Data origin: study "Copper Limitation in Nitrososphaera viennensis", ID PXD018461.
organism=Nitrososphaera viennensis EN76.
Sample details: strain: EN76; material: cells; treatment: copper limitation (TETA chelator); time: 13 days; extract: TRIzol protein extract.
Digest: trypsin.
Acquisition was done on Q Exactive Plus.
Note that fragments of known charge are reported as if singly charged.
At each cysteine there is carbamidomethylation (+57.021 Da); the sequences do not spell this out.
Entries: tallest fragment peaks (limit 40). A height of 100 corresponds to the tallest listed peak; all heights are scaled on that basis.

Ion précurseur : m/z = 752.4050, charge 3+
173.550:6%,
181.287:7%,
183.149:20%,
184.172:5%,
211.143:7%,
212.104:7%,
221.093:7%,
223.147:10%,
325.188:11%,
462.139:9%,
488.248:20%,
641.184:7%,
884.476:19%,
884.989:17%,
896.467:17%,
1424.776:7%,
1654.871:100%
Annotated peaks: y(8) (896.47), y(15) (1654.87), y(16)(2+) +I (884.48), b(2) +YG (221.09), b(5) +GPI (488.25), int PI-CO (183.15), int PI (211.14), int GGP (212.10), int GGPI (325.19)
Putative IDs:
- YGGPIIGGIRDFITGAFMLTR, toss-up, 60%
Neutral mass: 2254.193 Da